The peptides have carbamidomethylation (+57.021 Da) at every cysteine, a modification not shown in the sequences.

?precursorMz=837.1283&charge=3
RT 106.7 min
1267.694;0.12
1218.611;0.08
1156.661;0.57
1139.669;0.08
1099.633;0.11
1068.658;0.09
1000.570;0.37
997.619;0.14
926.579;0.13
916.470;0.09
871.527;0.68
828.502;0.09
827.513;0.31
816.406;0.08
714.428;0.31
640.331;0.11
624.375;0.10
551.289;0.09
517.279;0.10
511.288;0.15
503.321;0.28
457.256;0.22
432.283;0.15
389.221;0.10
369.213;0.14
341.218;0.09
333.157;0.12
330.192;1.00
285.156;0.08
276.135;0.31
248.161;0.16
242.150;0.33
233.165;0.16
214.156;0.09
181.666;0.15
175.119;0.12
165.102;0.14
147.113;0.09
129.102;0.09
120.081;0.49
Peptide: VSPLAVQM(+15.99)IM(+15.99)PNGAAAVIGLQLGAR
How sure: 90%
PTMs: oxidation on M8 and oxidation on M10
Elemental formula: C109H189N31O32S2
Explained intensity: 14%
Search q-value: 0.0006
Source protein: 3-oxoacyl-[acyl-carrier-protein] synthase 1 (kasA, P9WQD9)
Position in protein: 137-161
Protein's organism: Mycobacterium tuberculosis
Observed mass: 2508.363 Da
Order not fixed by the main ion series: V1-A14, G19-A24
Identified fragments:
y_1	175.119
y_7	714.428
y_8	827.513
y_9	926.579
y_10	997.619
y_11	1068.658

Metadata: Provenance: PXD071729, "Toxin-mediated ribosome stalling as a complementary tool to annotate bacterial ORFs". Sample organism: Mycobacterium tuberculosis H37Rv. Enzyme: trypsin. The mass spectrometer used for acquisition was Orbitrap Eclipse.